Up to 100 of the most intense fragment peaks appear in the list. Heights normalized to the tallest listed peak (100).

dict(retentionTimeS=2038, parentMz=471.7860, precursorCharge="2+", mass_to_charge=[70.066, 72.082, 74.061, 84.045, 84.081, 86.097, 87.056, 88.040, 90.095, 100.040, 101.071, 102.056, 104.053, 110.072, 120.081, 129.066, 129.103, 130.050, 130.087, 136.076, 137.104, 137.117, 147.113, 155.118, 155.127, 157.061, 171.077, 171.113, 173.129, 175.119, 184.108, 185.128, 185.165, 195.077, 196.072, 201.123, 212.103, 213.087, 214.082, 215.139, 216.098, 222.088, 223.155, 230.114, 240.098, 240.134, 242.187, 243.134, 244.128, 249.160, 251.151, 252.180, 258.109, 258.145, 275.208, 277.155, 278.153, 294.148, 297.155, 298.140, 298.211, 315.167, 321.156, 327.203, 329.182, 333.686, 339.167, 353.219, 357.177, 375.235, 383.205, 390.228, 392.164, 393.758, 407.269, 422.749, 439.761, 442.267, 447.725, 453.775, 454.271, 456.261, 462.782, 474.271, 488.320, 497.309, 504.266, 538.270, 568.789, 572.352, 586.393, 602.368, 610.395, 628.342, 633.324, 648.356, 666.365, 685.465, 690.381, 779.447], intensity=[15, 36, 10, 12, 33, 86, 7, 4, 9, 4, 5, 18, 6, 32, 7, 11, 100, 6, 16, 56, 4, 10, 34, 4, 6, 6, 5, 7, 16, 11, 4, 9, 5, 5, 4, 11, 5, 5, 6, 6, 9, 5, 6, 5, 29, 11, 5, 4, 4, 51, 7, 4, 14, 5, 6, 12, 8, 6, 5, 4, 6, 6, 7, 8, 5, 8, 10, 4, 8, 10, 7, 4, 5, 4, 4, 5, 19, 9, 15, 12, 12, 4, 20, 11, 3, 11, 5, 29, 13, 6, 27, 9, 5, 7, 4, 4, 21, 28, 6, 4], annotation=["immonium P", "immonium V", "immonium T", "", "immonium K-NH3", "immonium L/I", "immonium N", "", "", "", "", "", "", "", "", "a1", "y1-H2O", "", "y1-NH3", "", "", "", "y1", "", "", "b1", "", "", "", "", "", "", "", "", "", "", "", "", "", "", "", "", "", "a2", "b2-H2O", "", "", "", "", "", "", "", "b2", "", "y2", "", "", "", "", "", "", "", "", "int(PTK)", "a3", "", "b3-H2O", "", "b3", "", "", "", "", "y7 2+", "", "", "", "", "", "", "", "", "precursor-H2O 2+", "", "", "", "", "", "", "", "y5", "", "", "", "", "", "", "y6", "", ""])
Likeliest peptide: (ac)-NTVIPTKK (good)
Monoisotopic mass: 941.5546 Da
Mass error: +3.0 ppm
Share of listed intensity explained: 43%
Bonds covered: 5 of 7
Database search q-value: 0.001
Observed mass: 941.557 Da

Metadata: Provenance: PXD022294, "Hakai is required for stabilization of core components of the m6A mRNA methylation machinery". The sample was obtained from Drosophila melanogaster. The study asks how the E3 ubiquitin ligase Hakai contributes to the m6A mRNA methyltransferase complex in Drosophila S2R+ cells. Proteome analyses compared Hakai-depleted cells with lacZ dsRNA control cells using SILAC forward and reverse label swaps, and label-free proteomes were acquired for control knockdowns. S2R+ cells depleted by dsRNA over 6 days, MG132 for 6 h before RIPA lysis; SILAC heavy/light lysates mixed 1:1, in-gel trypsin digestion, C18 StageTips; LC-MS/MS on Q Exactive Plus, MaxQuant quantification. Experimental condition: strain: S2R+; material: cells; silac mix: Hakai knockdown (heavy) vs lacZ control knockdown (light), forward. Protein digestion was performed with trypsin. Fragment spectra were generated by HCD and measured on Q Exactive Plus.